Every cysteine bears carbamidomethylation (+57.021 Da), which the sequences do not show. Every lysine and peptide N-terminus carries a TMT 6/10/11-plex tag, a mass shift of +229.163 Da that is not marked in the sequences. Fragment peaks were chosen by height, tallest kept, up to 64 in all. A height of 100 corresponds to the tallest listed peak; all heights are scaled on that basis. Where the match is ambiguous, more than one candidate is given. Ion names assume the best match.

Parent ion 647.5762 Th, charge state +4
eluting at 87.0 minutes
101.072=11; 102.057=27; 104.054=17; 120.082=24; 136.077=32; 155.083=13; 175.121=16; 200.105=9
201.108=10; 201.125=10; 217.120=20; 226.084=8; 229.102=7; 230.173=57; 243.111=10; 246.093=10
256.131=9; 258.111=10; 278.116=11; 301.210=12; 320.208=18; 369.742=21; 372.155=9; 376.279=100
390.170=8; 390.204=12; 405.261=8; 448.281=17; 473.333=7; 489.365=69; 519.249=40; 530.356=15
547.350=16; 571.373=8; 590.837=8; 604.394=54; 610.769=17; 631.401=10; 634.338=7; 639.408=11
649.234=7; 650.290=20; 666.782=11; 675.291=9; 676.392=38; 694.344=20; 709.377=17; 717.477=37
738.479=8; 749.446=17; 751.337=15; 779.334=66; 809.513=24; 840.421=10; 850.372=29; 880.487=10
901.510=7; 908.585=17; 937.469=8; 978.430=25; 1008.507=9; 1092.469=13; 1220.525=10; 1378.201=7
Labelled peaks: 376.28 [y1 +K], 489.37 [y2 +I], 604.39 [y3 +D], 717.48 [y4 +L], 390.20 [b1 +C], 519.25 [b2 +E], 650.29 [b3 +M], 779.33 [b4 +E], 850.37 [b5 +A], 978.43 [b6 +Q], 1092.47 [b7 +N], 1220.53 [b8 +Q], 751.34 [a4], 200.11 [internal AQ], 243.11 [internal QN], 246.09 [internal NM], 258.11 [internal QE], 278.12 [internal YN], 372.16 [internal NQE], 101.07 [Q immonium], 102.06 [E immonium], 104.05 [M immonium], 136.08 [Y immonium], 230.17 [intact tag]
Match: CEMEAQNQEYNMLLDIK [99%]
Formula: C104[13C]8H181N25[15N]2O36S3; Theoretical neutral mass: 2586.2534 Da; Intensity explained: 57%; Measured neutral mass: 2586.276 Da

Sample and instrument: Protein digestion was performed with trypsin. Data were collected with HCD fragmentation on Q Exactive.